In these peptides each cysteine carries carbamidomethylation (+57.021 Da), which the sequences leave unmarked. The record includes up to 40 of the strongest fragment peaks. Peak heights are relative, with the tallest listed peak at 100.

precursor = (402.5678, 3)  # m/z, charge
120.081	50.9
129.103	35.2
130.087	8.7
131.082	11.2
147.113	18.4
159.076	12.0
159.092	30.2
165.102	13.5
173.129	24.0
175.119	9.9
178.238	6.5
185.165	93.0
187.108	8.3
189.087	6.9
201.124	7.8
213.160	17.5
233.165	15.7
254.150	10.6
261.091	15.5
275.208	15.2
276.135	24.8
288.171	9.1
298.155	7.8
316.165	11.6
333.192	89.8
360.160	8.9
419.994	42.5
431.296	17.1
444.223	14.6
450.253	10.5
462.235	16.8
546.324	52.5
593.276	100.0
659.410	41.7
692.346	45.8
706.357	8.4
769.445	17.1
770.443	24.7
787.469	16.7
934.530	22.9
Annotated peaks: F immonium at 120.081, y1-H2O at 129.103, y1-NH3 at 130.087, a2 at 131.082, y1 at 147.113, b2 at 159.076, b3-H2O at 254.150, y2 at 275.208, y4 at 431.296, y5 at 546.324, y6 at 659.410, y7-NH3 at 770.443, y7 at 787.469, y8 at 934.530
Best hit: ASLFQIN[+0.9840]GVKK
How sure: near certain, 99%
Runners-up: n/a
Modified residues: deamidation on N7; Calculated mass: 1204.6816 Da; Error: -0.0 ppm; Explained intensity: 34%; Cleavages seen: 8 of 10; Precursor neutral mass: 1204.682 Da; Order not shown by the fragments: A1-S2, G8-V9

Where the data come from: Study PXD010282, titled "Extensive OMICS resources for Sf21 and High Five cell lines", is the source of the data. Species in the dataset: Spodoptera frugiperda and Trichoplusia ni. Conditions of this sample: strain: High Five; material: cells; extract: tryptic peptides, high pH reversed-phase prefractionated; method: MaxQuant Andromeda peak list, HCD FTMS. Proteins were proteolysed with trypsin. Multiply charged fragments may be listed at their singly charged m/z, since the data were charge-deconvoluted.